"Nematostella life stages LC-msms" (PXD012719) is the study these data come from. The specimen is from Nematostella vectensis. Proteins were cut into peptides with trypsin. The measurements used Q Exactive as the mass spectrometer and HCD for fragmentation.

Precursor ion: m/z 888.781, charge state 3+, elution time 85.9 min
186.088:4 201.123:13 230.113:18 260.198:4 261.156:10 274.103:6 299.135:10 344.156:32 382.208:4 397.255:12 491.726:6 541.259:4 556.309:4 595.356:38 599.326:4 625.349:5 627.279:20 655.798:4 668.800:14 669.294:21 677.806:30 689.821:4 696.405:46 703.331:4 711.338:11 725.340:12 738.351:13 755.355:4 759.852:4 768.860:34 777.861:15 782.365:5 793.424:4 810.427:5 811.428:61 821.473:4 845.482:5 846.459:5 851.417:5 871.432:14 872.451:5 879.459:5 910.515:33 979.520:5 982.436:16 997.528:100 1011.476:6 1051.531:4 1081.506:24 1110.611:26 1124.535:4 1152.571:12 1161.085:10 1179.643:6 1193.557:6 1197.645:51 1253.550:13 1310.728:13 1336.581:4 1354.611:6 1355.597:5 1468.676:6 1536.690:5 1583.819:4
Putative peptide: TGANPGFHEAVGDTLSLSVDTPTHLK [99%]
Modified residues: none
Molecular formula: C116H182N32O40
Theoretical neutral mass: 2663.3191 Da
Matched intensity: 79%
Bond coverage: 15 of 25
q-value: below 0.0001
Source protein: Angiotensin-converting enzyme (NEMVEDRAFT_v1g190941, A7SKY7)
Taxon: Nematostella vectensis
Residues whose order the peaks leave open: T1-A3, P5-H8, E9-A10, G12-D13, S18-V19, P22-T23, L25-K26
Annotation:
  186.088 AN internal
  201.123 LS internal
  230.113 b3
  260.198 y2
  274.103 GDT internal
  344.156 b4
  397.255 y3
  491.726 b10++
  541.259 b11++
  595.356 y5
  599.326 y11++
  627.279 b13++
  668.800 b14-H2O++
  669.294 b14-NH3++
  677.806 b14++
  696.405 y6
  725.340 b15-H2O++
  768.860 b16-H2O++
  777.861 b16++
  782.365 b8
  793.424 y7-H2O
  811.428 y7
  979.520 y9-H2O
  982.436 b10
  997.528 y9
  1081.506 b11
  1110.611 y10
  1152.571 y22-NH3++
  1161.085 y22++
  1179.643 y11-H2O
  1197.645 y11
  1253.550 b13
  1310.728 y12
  1336.581 b14-H2O
  1354.611 b14
  1536.690 b16-H2O
  1583.819 y15